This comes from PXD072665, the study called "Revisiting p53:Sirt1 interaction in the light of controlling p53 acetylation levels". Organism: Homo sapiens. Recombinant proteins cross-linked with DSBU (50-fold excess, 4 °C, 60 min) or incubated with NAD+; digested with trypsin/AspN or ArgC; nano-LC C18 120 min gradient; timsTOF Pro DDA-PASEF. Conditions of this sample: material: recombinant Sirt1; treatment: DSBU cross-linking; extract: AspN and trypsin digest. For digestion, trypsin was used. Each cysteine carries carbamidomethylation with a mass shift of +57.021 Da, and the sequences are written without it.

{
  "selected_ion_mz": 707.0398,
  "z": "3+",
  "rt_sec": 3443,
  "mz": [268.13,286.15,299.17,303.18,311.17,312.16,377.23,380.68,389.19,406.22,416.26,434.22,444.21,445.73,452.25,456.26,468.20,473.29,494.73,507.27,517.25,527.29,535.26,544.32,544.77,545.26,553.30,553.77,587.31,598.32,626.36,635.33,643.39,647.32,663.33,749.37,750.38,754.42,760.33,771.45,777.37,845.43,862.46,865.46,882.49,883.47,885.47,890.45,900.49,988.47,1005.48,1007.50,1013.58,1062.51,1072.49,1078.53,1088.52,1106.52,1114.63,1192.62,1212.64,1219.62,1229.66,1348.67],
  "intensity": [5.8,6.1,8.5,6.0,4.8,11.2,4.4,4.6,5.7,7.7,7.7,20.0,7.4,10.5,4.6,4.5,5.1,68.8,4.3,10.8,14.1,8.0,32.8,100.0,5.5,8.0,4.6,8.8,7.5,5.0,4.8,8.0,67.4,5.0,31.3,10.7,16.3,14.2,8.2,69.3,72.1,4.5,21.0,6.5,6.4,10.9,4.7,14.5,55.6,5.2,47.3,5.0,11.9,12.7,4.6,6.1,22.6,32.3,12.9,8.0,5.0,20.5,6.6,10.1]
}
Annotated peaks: y2 +QR 303.18 | y3 +I 416.26 | y4 +G 473.29 | y5 +A 544.32 | y6 +V 643.39 | y7 +Q 771.45 | y8 +E 900.49 | y9 +L 1013.58 | y10 +T 1114.63 | y11 +D 1229.66 | b3 +RNY 434.22 | b4 +T 535.26 | b4²⁺ 268.13 | b5 +Q 663.33 | b6 +N 777.37 | b6²⁺ 389.19 | b7 +I 890.45 | b7²⁺ 445.73 | b8 +D 1005.48 | b9 +T 1106.52 | b9²⁺ 553.77 | b10 +L 1219.62 | b11 +E 1348.67 | y2-NH3 286.15 | y4-NH3 456.26 | y5-NH3 527.29 | y6-NH3 626.36 | y7-NH3 754.42 | y8-H2O 882.49 | y8-NH3 883.47 | y11-NH3 1212.64 | b4-H2O 517.25 | b6-NH3 760.33 | b8-NH3 988.47 | b8-NH3²⁺ 494.73 | b9-H2O 1088.52 | b9-H2O²⁺ 544.77 | b9-NH3²⁺ 545.26 | a3 406.22 | a4 507.27 | a5 635.33 | a6 749.37 | a7 862.46 | a9 1078.53 | int(NIDT) 444.21
First choice: RNYTQNIDTLEQVAGIQR
Est. probability: 0.99
Formula: C89H147N29O31
Calculated mass: 2118.0818 Da
Error: +7.4 ppm
Intensity explained: 88%
Bond coverage: 14 of 17
From protein: NAD-dependent protein deacetylase sirtuin-1 (SIRT1, Q96EB6)
Measured neutral mass: 2118.098 Da
Termini: one end was not made by the enzyme
Residues the ladder does not order: R1-Y3, Q17-R18